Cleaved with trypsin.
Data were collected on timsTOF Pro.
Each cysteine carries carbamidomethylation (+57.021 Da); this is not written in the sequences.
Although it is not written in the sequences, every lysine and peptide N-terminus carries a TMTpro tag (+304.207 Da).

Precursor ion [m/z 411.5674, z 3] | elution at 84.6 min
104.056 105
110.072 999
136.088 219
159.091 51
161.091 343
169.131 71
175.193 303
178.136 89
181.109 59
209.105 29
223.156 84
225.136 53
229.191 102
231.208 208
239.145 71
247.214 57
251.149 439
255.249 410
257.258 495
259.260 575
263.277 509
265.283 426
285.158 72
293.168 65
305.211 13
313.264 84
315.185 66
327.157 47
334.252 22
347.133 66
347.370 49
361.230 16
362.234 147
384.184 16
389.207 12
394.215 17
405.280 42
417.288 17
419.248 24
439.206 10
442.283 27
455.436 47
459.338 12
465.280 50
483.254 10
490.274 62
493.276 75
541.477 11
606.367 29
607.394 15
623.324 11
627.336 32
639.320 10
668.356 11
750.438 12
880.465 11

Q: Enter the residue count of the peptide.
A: Residue count: 8.

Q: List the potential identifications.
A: GMLHALMR
Confidence: 95%
Close rivals: none in contention

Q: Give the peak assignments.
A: H immonium 110.072, intact tag 305.211, b1 362.234, y3 419.248, a2 465.280, y4 490.274, b2 493.276, b3 606.367, y5 627.336

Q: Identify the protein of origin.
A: Kidney mitochondrial carrier protein 1 (Slc25a30, A0A8C2LQV5), residues 51 to 58.

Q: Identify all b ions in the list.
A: b1, b2 and b3.

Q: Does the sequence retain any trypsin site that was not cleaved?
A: Missed cleavages: none.

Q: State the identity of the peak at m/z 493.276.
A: That peak, m/z 493.276, is b2: the first 2 residues (GM), charge 1+.